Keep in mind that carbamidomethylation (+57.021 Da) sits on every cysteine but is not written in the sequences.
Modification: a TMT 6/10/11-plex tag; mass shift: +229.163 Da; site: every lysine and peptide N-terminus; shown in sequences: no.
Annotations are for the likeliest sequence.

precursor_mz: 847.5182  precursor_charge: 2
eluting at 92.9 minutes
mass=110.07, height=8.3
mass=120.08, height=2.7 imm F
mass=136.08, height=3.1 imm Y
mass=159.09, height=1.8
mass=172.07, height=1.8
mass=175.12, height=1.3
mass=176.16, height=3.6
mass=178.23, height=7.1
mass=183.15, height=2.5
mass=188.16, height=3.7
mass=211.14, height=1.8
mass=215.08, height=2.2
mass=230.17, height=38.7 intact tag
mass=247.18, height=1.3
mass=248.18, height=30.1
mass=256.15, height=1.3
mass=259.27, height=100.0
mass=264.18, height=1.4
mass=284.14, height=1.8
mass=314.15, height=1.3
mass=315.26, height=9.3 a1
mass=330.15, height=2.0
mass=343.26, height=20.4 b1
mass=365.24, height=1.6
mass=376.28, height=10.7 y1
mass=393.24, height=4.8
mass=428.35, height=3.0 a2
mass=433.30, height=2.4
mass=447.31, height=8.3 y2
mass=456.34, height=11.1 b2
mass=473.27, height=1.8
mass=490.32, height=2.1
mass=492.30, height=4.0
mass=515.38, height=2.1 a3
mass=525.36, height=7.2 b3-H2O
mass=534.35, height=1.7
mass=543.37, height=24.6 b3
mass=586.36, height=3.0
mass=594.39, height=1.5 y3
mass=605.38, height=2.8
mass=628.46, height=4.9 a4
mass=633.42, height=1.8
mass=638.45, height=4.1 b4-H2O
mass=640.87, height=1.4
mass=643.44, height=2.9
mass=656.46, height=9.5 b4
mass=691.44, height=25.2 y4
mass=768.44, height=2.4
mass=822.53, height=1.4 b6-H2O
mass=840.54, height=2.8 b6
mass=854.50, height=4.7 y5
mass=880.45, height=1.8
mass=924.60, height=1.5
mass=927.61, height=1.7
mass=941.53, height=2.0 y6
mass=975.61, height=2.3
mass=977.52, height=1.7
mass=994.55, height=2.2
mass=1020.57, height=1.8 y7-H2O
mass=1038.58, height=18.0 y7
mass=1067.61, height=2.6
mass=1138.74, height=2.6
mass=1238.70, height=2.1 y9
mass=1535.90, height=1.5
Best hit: LISLPSYPFAK, 0.99
Chemical formula: C77[13C]8H134N14[15N]2O19; Calculated mass: 1693.0220 Da; Mass error: -0.1 ppm; Intensity explained: 49%; Cleavages seen: 10 of 10; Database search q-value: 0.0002; Protein's organism: Bacillus subtilis; Precursor neutral mass: 1693.022 Da

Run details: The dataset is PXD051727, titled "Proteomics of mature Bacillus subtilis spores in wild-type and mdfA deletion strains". The sample comes from Bacillus subtilis PY79. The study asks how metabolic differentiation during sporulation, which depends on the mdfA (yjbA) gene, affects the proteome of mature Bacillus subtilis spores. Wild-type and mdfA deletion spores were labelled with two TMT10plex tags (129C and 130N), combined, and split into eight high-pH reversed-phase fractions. Proteins were cut into peptides with trypsin. Measurements were performed with Orbitrap Fusion as the instrument.